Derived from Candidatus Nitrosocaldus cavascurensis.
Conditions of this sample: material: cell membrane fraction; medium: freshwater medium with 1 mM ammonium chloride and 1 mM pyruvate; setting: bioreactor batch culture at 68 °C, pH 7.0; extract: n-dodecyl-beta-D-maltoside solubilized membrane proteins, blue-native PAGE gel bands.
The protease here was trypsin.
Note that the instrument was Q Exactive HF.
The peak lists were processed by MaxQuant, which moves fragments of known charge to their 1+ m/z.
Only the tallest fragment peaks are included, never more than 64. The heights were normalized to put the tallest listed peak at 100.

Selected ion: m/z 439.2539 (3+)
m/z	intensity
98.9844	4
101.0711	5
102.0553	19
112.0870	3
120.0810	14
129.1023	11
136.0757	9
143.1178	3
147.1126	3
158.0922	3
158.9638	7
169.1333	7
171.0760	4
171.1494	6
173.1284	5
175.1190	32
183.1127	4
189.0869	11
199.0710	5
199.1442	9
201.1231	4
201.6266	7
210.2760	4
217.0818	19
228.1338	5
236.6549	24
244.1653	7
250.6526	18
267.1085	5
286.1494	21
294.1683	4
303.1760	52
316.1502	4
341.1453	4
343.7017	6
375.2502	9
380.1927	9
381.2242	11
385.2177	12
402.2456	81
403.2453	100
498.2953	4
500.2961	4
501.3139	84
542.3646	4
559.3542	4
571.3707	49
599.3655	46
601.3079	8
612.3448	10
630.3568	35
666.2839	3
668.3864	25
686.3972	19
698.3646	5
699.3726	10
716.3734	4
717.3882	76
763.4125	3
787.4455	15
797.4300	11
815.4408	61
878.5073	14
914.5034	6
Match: FRVPVSEVVQR
Confidence: 0.99
Alternatives: none found
Elemental formula: C59H98N18O16
Precursor mass error: -0.7 ppm
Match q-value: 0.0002
Organism: Candidatus Nitrosocaldus
Measured neutral mass: 1314.740 Da
Peak annotations: 101.0711 (Q immonium); 102.0553 (E immonium); 112.0870 (R-NH3 immonium); 120.0810 (F immonium); 158.0922 (y1-NH3); 171.1494 (int. VV-CO); 175.1190 (y1); 189.0869 (int. SE-CO); 199.0710 (int. SE-H2O); 199.1442 (int. VV); 201.6266 (y3++); 217.0818 (int. SE); 228.1338 (int. VQ); 250.6526 (b4++); 286.1494 (y2-NH3); 303.1760 (y2); 316.1502 (int. VSE); 343.7017 (b6++); 375.2502 (a3); 385.2177 (y3-NH3); 402.2456 (y3); 403.2453 (b3); 500.2961 (b4); 501.3139 (y4); 571.3707 (a5); 599.3655 (b5); 612.3448 (y5-H2O); 630.3568 (y5); 668.3864 (b6-H2O); 686.3972 (b6); 699.3726 (y6-H2O); 717.3882 (y6); 787.4455 (a7); 797.4300 (b7-H2O); 815.4408 (b7); 914.5034 (b8)